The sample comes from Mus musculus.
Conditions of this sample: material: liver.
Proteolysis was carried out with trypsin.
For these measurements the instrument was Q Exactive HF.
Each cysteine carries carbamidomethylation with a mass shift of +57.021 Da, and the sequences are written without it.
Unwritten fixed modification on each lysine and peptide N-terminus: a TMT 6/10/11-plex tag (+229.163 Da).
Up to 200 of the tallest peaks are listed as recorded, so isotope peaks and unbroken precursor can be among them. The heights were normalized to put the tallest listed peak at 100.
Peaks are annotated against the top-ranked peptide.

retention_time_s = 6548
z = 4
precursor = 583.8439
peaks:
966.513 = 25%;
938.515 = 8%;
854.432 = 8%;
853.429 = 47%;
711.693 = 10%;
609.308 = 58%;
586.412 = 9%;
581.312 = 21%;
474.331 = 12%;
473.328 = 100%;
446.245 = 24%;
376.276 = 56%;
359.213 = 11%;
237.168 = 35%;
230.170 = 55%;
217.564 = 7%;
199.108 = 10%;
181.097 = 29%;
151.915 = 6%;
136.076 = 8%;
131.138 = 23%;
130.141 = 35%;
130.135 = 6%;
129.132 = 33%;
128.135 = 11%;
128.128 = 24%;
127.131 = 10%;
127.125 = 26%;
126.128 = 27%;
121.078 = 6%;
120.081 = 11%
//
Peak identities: 376.276: y1 +K, 473.328: y2 +P, 237.168: y2(2+), 586.412: y3 +L, 359.213: b1 +E, 446.245: b2 +S, 609.308: b3 +Y, 853.429: b5 +PF, 966.513: b6 +L, 581.312: a3, 938.515: a6, 181.097: internal PT-18, 199.108: internal PT, 120.081: imm F, 136.076: imm Y, 230.170: whole tag, 126.128: reporter, 127.125: reporter, 127.131: reporter, 128.128: reporter, 128.135: reporter, 129.132: reporter, 130.135: reporter, 130.141: reporter, 131.138: reporter, 474.331: y2 iso1, 854.432: b5 iso1
Leading candidate: ESYPFLPTVIDGVVLPK [0.99]
PTMs: only the fixed ones
Calculated monoisotopic mass: 2331.3496 Da
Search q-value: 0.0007
From protein: Carboxylesterase 1D (Ces1d, Q8VCT4)
Organism: Mus musculus
Measured neutral mass: 2331.346 Da